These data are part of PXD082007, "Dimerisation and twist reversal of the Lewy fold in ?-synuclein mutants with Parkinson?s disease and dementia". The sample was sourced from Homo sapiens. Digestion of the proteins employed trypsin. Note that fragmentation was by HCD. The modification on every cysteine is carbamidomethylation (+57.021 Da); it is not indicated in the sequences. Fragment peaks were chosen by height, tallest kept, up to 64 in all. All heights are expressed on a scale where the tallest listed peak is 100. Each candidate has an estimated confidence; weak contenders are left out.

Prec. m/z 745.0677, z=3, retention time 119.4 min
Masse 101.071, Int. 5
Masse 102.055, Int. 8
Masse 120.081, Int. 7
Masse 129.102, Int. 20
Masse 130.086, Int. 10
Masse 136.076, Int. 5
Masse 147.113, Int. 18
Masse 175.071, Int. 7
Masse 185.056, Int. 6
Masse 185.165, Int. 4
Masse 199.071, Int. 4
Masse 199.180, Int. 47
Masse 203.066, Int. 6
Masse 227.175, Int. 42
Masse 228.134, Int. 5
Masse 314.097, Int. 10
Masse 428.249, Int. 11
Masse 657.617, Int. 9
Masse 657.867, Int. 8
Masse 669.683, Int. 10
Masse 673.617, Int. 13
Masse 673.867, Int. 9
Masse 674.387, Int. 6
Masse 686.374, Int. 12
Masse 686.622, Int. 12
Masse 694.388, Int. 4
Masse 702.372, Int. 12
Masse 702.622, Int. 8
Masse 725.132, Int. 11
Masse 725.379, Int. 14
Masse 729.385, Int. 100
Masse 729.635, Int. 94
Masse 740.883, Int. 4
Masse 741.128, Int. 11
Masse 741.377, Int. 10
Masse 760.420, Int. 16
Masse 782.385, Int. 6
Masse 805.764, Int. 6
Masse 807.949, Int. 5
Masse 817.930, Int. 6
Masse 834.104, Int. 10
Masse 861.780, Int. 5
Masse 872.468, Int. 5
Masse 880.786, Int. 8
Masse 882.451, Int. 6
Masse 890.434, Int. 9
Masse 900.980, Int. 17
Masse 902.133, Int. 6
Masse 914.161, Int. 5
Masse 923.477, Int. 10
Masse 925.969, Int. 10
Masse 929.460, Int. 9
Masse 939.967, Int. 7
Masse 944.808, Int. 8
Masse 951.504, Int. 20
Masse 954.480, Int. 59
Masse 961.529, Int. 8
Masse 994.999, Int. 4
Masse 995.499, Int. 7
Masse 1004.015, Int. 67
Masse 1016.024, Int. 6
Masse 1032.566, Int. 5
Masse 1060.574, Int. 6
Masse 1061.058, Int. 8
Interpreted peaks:
| m/z | ion |
|---|---|
| 147.11 | y1 |
| 760.42 | y13²⁺ |
| 817.93 | y14²⁺ |
| 882.45 | y15²⁺ |
| 925.97 | y16²⁺ |
| 954.48 | y17²⁺ |
| 1004.02 | y18²⁺ |
| 669.68 | y18³⁺ |
| 227.18 | b2 |
| 129.10 | y1-H2O |
| 130.09 | y1-NH3 |
| 995.50 | y18-NH3²⁺ |
| 199.18 | a2 |
| 101.07 | immonium Q |
| 102.06 | immonium E |
| 136.08 | immonium Y |
Call: LLVGSEDYGRDLTGVQNLRK (fairly confident)
Modifications: none
Formula: C96H161N29O32
Intensity explained: 37%
Backbone bonds with an ion: 7 of 19
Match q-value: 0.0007
Protein: Spectrin alpha chain, non-erythrocytic 1 (SPTAN1, Q13813)
Protein positions: 1785-1804
Species: Homo sapiens
Measured neutral mass: 2232.181 Da
Order not shown by the fragments: Y8-R19